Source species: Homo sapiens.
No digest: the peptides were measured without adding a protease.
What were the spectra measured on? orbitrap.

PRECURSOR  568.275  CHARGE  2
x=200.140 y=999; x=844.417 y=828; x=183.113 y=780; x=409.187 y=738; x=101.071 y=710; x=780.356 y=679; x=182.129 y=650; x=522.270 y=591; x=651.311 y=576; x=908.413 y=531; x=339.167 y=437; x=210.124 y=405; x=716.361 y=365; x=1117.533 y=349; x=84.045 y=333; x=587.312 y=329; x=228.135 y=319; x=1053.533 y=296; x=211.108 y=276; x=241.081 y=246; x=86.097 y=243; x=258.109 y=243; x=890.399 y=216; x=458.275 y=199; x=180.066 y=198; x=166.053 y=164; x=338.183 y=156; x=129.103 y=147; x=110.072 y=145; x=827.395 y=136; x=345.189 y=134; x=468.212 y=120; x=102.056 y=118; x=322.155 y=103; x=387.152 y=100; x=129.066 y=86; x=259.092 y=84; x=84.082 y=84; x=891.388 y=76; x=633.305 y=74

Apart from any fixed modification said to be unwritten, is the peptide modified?
Yes. On the peptide: oxidation on M9.

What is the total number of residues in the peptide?
Its length is 9 residues.

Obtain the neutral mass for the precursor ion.
1134.535 Da, found by subtracting 1.00728 from the m/z and multiplying the difference by 2.

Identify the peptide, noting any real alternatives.
QVQEEISRM(ox)
Reliability: 99%
Next best: none found

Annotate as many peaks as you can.
- y1, 166.053
- y2, 322.155
- y3, 409.187
- y4, 522.270
- y5, 651.311
- y6, 780.356
- y7, 908.413
- b2, 228.135
- y3-CH4SO, 345.189
- y4-CH4SO, 458.275
- y5-CH4SO, 587.312
- y5-H2O, 633.305
- y6-CH4SO, 716.361
- y7-CH4SO, 844.417
- y7-H2O, 890.399
- y7-NH3, 891.388
- b2-H2O, 210.124
- b2-NH3, 211.108
- b3-H2O, 338.183
- b3-NH3, 339.167
- b4-NH3, 468.212
- a1, 101.071
- a2, 200.140
- int(EE-H2O), 241.081
- int(QE), 258.109
- int(EE), 259.092
- int(QEE), 387.152
- imm. E-H2O, 84.045
- imm. L/I, 86.097
- imm. E, 102.056

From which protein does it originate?
Nucleoporin p58/p45 (NUP58, Q9BVL2), residues 267 to 275.

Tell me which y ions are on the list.
y1, y2, y3, y4, y5, y6 and y7.